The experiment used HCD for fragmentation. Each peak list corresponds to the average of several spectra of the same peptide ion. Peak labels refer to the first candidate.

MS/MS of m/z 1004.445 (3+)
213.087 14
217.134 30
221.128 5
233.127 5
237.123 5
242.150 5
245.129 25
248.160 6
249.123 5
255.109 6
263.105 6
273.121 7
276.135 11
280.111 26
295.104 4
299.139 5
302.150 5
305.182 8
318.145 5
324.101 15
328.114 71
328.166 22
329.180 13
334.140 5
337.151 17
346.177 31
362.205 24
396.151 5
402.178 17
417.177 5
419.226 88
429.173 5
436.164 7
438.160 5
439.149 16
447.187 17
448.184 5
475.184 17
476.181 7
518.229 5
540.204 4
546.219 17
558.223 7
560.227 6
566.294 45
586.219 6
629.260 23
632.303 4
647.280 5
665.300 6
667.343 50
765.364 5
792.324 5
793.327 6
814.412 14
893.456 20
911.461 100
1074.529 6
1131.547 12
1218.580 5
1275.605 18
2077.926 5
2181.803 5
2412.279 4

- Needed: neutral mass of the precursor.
  The m/z less the proton mass (1.00728), all multiplied by 3, is 3010.313 Da.

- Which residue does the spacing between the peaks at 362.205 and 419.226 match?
  Gap: 57.021 | Match: glycine (G) | Residue mass: 57.021

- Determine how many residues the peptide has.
  The peptide has 27 residues.

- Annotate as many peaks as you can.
  y2 (248.160) | y3 (305.182) | y4 (362.205) | y5 (419.226) | y6 (566.294) | y7 (667.343) | y8 (814.412) | y9 (911.461) | y10 (1074.529) | y11 (1131.547) | y12 (1218.580) | y13 (1275.605) | b3 (329.180) | y9-H2O (893.456) | internal PD (213.087) | internal PF-CO (217.134) | internal FT-CO (221.128) | internal LQ (242.150) | internal PF (245.129) | internal FT (249.123) | internal QGS-H2O (255.109) | internal DF (263.105) | internal QGS (273.121) | internal FQ (276.135) | internal GYP (318.145) | internal YC[+57.0215] (324.101) | internal PDD (328.114) | internal PFT-H2O (328.166) | internal DFA (334.140) | internal PFT (346.177) | internal C[+57.0215]FQ (436.164) | internal PDDF (475.184) | internal PDDFA (546.219) | internal PDDF iso1 (476.181)

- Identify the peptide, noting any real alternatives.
    SLQPDDFATYYC[+57.0215]FQGSGYPFTFGGGTK, near certain, 99%